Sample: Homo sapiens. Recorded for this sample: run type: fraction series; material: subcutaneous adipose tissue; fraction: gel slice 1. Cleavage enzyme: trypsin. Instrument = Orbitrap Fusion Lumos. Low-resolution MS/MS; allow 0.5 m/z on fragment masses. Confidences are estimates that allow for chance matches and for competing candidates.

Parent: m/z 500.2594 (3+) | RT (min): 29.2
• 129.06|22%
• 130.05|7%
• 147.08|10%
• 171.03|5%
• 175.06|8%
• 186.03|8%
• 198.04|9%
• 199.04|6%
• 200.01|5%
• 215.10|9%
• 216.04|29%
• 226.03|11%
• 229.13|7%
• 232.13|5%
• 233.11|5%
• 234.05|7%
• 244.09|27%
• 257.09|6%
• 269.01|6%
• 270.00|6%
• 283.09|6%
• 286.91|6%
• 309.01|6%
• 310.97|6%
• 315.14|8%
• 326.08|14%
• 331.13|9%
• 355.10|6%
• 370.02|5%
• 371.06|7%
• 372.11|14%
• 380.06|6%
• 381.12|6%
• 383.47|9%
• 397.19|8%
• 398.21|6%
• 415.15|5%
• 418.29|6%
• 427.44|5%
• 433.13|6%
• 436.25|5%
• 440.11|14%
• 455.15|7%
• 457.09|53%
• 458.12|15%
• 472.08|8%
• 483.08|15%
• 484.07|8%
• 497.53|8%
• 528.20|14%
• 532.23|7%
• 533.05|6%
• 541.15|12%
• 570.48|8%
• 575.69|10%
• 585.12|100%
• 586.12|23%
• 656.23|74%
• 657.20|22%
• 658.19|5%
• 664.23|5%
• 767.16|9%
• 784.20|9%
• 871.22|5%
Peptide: K[Carbamyl]HSSSSEKTLHSK
Estimated confidence: moderate
Lower-ranked matches: KHSSSSEK[Carbamyl]TLHSK (very weak)
Localization is not certain.
Source protein: NK-tumor recognition protein (NKTR, P30414)
Precursor neutral mass: 1497.756 Da
Interpreted peaks, assuming the first: 129.06 [y1-H2O] | 147.08 [y1] | 186.03 [y3(2+)] | 216.04 [y2-H2O] | 234.05 [y2] | 309.01 [b2] | 371.06 [y3] | 483.08 [b4] | 585.12 [y5] | 586.12 [y5+i] | 664.23 [y12(2+)]